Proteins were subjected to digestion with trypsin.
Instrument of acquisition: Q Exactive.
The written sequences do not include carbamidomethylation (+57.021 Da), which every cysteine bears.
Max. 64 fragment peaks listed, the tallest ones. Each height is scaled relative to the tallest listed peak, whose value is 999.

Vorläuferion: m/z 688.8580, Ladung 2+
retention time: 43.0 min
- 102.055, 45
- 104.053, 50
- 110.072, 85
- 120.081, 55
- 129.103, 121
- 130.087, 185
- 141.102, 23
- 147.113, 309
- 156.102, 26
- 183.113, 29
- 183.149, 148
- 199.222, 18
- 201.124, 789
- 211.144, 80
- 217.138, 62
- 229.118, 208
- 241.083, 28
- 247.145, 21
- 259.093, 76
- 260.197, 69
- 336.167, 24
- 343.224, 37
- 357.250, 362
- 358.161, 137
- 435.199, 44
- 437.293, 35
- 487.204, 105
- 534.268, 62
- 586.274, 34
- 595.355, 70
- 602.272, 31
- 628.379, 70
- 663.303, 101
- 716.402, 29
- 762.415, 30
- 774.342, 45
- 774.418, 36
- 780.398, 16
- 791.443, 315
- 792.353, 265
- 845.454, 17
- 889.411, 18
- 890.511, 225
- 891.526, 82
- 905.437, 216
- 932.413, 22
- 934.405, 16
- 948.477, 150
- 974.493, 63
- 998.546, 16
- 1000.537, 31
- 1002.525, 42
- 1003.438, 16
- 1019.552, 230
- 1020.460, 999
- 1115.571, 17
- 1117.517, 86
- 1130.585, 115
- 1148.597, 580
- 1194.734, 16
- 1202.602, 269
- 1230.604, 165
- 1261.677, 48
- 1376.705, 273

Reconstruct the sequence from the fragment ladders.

From precursor m/z 688.8580 and charge 2+, the neutral mass comes to 1375.701 Da.

y series, C-terminal residue first, counted from water plus a proton (19.018):
y1 147.113: +128.095 = K
y2 260.197: +113.084 = L/I
y3 357.250: +97.053 = P
y5 628.379: +271.129 = tentatively D + R, order unknown
y6 791.443: +163.064 = Y
y7 890.511: +99.068 = V
y8 1019.552: +129.041 = E
y9 1148.597: +129.045 = E
y10 1261.677: +113.080 = L/I
What is left from the last y ion to MH+: 115.03 = D

b-ion ladder, read starting at the N-terminus, from a single proton (1.007):
b2 229.118: +228.111 = tentatively D + L/I, or E + V, or M + P, order unknown
b3 358.161: +129.043 = E
b4 487.204: +129.043 = E
b5 586.274: +99.070 = V
b7 905.437: +319.163 = tentatively R + Y, order unknown
b8 1020.460: +115.023 = D
b9 1117.517: +97.057 = P
b10 1230.604: +113.087 = L/I
Spacing between the final b ion and MH+ minus water: 128.09 = K

b 905.437 plus y 628.379 differs from the neutral mass plus two protons by 156.10 = R

DIEEVYRDPIK is the matched peptide, and its calculated mass is 1375.698 Da. Telling L from I takes more than these masses.

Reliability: very high
Ions assigned: 1020.460 = b(8) | 201.124 = a(2) | 1148.597 = y(9) | 357.250 = y(3) | 791.443 = y(6) | 147.113 = y(1) | 1376.705 = parent | 1202.602 = a(10) | 1019.552 = y(8) | 890.511 = y(7) | 905.437 = b(7) | 229.118 = b(2) | 130.087 = y(1)-NH3 | 1230.604 = b(10) | 183.149 = internal-PI-CO | 358.161 = b(3) | 129.103 = y(1)-H2O | 1130.585 = y(9)-H2O | 487.204 = b(4) | 1117.517 = b(9) | 211.144 = internal-PI | 259.093 = internal-EE | 628.379 = y(5) | 260.197 = y(2) | 534.268 = internal-VYRD | 1261.677 = y(10) | 102.055 = imm E | 435.199 = internal-YRD | 1002.525 = y(8)-NH3 | 774.418 = y(6)-NH3 | 586.274 = b(5) | 241.083 = internal-EE-H2O | 1003.438 = b(8)-NH3
Looks chimeric with: IRDCGICGMGGAAFPTHIK (3+, m/z 687.67): 595.355 = y(5) | 602.272 = b(5) | 932.413 = b(8) | 998.546 = y(10)